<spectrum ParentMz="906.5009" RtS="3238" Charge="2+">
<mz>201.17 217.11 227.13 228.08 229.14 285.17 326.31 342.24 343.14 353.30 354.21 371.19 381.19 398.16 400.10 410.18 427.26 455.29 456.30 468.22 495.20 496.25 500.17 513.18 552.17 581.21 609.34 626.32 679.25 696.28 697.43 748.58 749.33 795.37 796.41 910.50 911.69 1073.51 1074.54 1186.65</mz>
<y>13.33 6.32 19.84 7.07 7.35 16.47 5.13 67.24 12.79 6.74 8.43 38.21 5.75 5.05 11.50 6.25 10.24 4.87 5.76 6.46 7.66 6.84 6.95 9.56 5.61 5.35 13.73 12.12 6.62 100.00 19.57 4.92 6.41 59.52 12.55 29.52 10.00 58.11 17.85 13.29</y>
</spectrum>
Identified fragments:
m/z 227.13: b2+
m/z 342.24: b3+
m/z 353.30: y3-H2O+
m/z 354.21: y3-NH3+
m/z 371.19: y3+
m/z 427.26: a4+
m/z 455.29: b4+
m/z 500.17: y4+
m/z 552.17: b5-NH3+
m/z 581.21: y5-H2O+
m/z 609.34: b6-NH3+
m/z 626.32: b6+
m/z 696.28: y6+
m/z 697.43: y6+ isotope
m/z 795.37: y7+
m/z 796.41: y7+ isotope
m/z 910.50: y8+
m/z 911.69: y8+ isotope
m/z 1073.51: y9+
m/z 1074.54: y9+ isotope
m/z 1186.65: y10+
Top candidate: ILDINGLYDVPVEPVR
Reliability: 99%
Modified residues: none | Explained intensity: 77% | Backbone bonds with an ion: 10 of 15 | Source protein: Putative membrane protease YugP (yugP, O05248) | Species: Bacillus subtilis | Order not fixed by the main ion series: N5-G6, P11-V12, P14-R16

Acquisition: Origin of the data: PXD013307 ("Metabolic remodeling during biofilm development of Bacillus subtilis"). The sample analysed here came from Bacillus subtilis subsp. subtilis NCIB 3610 = ATCC 6051 = DSM 10. The sample: strain: NCIB 3610; material: pellicle biofilm cells; time: 28 h. The digesting enzyme was trypsin. Fragmentation by HCD. Fragment masses are of low resolution, good to about 0.5 m/z.